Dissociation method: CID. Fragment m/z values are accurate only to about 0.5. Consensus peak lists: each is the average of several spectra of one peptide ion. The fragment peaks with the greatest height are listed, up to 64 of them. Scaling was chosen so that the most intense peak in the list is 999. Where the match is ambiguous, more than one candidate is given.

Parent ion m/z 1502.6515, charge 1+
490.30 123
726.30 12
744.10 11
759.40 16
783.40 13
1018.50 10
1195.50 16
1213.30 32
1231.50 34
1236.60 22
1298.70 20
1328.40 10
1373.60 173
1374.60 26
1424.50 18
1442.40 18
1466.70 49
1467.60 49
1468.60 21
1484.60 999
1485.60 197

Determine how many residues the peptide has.
Residue count: 13.

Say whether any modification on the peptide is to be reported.
Nope.

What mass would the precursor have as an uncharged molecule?
Multiplying (m/z − 1.00728) by 1 gives a neutral mass of 1501.644 Da.

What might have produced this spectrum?
1) EHFAMQGPDSMPR (almost certain, 99%)

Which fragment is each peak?
490.30 (y4) | 1231.50 (b11) | 1236.60 (y11) | 1373.60 (y12) | 1374.60 (y12 13C) | 1484.60 (precursor-H2O)

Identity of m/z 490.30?
m/z 490.30 represents y4, namely the last 4 residues (SMPR), charge 1+.